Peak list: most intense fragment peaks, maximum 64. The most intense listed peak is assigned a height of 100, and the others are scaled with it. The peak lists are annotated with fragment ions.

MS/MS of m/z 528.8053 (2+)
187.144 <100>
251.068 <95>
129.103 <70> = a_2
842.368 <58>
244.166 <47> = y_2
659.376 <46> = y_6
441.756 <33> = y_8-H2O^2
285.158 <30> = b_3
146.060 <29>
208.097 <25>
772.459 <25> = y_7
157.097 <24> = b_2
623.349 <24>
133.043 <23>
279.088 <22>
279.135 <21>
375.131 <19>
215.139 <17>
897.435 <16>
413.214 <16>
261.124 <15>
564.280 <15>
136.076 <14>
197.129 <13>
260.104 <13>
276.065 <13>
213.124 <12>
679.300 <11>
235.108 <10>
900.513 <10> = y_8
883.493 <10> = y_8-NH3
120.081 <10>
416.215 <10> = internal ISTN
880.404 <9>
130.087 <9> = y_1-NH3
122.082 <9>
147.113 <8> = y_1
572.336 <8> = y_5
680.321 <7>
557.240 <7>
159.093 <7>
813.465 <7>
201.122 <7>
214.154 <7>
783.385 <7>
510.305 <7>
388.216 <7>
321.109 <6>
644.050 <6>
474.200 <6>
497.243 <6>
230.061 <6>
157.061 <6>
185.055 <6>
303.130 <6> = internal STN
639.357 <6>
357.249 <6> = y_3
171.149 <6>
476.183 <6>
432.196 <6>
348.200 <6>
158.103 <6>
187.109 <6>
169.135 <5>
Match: GVQISTNIPK (0.99)
Modified residues: none | Calculated monoisotopic mass: 1055.5975 Da | Mass error: -1.4 ppm | Bonds covered: 7 of 9 | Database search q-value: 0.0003 | Protein: DNA, SC003 (AO090003000876, Q2UKB6) | Position in protein: 469-478 | Protein's organism: Aspergillus oryzae | Precursor neutral mass: 1055.596 Da

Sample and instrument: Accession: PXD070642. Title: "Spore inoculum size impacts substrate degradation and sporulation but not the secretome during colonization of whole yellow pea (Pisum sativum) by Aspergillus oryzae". Species in the dataset: Lathyrus oleraceus and Aspergillus oryzae RIB40. Experimental condition: material: aqueous extract of colonized pea; time: 7 days; medium: whole yellow pea (solid-state fermentation). The proteins had been digested by trypsin. The spectra were recorded on Orbitrap Exploris 480.